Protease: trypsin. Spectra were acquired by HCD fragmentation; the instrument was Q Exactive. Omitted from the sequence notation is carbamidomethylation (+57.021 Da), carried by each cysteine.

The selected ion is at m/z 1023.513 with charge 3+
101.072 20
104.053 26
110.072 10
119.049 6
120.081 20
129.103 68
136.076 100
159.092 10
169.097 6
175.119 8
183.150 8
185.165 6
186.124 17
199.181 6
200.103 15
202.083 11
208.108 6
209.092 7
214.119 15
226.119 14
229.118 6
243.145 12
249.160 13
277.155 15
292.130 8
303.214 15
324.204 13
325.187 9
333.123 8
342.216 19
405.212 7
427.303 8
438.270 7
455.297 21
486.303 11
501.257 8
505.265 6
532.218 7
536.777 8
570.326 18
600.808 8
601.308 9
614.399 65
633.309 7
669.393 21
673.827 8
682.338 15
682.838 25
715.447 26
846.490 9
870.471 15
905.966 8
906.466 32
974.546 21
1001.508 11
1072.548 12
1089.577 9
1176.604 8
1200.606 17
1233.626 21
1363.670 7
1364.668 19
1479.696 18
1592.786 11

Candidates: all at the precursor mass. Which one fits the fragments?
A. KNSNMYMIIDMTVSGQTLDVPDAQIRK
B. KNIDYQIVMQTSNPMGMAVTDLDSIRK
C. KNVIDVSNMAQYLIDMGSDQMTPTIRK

C
Counting the matched b and y ions gives 2 for A, 4 for B and 26 for C.

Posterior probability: 99%
Fragment assignments: 101.072: imm Q | 104.053: imm M | 129.103: y1-H2O | 136.076: imm Y | 186.124: NV-CO internal | 200.103: AQ internal | 202.083: SN internal | 214.119: NV internal | 226.119: b2-NH3 | 229.118: ID internal | 243.145: b2 | 277.155: b5-NH3 2+ | 292.130: QY internal | 303.214: y2 | 324.204: b3-H2O | 325.187: b3-NH3 | 333.123: SNM internal | 342.216: b3 | 405.212: QYL internal | 427.303: a4 | 438.270: b4-NH3 | 455.297: b4 | 501.257: b9 2+ | 505.265: YLID internal | 536.777: b10 2+ | 570.326: b5 | 600.808: b11 2+ | 601.308: b11 2+ 13C | 614.399: y5 | 669.393: b6 | 673.827: b12-NH3 2+ | 682.338: b12 2+ | 682.838: y12 2+ | 715.447: y6 | 846.490: y7 | 870.471: b8 | 974.546: y8 | 1001.508: b9 | 1072.548: b10 | 1089.577: y9 | 1176.604: y10 | 1200.606: b11 | 1233.626: y11 | 1363.670: b12 | 1364.668: y12 | 1479.696: y13 | 1592.786: y14